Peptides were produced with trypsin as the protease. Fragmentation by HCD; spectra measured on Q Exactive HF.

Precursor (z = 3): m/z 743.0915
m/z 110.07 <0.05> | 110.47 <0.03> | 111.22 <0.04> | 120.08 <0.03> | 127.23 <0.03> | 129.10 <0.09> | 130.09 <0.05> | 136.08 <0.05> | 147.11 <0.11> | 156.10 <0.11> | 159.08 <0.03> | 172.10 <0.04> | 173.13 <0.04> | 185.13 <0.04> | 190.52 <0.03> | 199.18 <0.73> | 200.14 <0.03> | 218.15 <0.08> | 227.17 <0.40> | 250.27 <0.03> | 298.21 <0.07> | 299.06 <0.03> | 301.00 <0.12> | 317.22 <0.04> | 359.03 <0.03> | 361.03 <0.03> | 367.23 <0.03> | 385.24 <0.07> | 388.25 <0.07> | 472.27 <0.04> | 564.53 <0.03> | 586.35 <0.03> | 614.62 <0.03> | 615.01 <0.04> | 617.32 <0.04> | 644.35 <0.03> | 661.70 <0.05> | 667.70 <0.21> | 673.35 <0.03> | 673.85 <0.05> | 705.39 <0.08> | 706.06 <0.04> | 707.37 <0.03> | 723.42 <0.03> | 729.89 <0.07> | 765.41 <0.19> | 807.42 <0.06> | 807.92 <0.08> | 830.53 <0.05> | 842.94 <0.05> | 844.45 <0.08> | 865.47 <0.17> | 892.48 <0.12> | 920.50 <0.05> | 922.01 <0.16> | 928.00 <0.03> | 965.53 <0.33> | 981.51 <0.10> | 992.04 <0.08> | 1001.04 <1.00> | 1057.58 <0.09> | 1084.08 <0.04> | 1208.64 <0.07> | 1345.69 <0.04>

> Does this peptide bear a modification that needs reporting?
Yes, report lactylation on K6.

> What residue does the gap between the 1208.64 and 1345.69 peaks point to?
Observed difference: 137.05. Matching residue: histidine (H). Residue mass: 137.06.

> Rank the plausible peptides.
IIASLK[Lactyl]AIHNIHNLNDAVAK - 90%

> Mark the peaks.
immonium H at 110.07, y1-H2O at 129.10, y1-NH3 at 130.09, y1 at 147.11, int AS at 159.08, int IA at 185.13, a2 at 199.18, y2-H2O at 200.14, y2 at 218.15, b2 at 227.17, b3 at 298.21, y3 at 317.22, b4-H2O at 367.23, b4 at 385.24, y4 at 388.25, int ASLK[Lactyl] at 472.27, y6 at 617.32, y18+++ at 667.70, y12++ at 673.35, y12++ iso1 at 673.85, y19+++ at 705.39, y13++ at 729.89, y14++ at 765.41, y8 at 844.45, y15++ at 865.47, b16++ at 920.50, y16++ at 922.01, y17++ at 965.53, y9 at 981.51, y18-H2O++ at 992.04, y18++ at 1001.04, y19++ at 1057.58, y11 at 1208.64, y12 at 1345.69